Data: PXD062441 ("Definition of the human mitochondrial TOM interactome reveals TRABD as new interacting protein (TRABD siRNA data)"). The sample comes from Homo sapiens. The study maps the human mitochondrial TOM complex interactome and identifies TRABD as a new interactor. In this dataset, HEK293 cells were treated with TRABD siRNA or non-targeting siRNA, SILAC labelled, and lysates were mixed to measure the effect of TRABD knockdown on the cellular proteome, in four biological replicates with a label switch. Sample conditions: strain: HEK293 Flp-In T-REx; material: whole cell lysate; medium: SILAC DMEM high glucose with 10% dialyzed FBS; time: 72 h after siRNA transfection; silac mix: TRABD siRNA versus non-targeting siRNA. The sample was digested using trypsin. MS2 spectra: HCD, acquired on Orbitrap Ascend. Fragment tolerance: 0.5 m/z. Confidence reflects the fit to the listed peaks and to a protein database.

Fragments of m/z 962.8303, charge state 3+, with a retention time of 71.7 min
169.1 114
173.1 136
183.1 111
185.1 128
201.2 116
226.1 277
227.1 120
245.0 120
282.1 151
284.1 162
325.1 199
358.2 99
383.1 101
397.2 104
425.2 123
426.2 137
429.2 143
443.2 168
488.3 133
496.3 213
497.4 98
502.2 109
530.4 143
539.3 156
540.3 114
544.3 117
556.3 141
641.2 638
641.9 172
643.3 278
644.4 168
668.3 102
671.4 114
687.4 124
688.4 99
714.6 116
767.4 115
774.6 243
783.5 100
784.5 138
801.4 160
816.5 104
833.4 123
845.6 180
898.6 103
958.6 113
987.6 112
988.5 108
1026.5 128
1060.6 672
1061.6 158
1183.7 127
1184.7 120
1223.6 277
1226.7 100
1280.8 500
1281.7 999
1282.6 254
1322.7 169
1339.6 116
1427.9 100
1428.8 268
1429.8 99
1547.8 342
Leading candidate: TVLELMNPEAQLPQVYPFAADLYQK[Label:13C(6)15N(2)]
P(correct): 0.99
Elemental formula: C127[13C]6H204N28[15N]2O39S; Precursor mass error: -2.6 ppm; Bonds covered: 12 of 24; Source protein: Ras GTPase-activating-like protein IQGAP1 (IQGAP1, P46940); Location: 407-431
Ions assigned: 816.5 [y7], 1060.6 [y9], 1223.6 [y10], 1322.7 [y11], 1547.8 [y13], 774.6 [y13^2], 201.2 [b2], 443.2 [b4], 556.3 [b5], 687.4 [b6], 801.4 [b7], 898.6 [b8], 1226.7 [b11], 1339.6 [b12], 183.1 [b2-H2O], 425.2 [b4-H2O], 784.5 [b7-NH3], 173.1 [a2], 1061.6 [y9+i]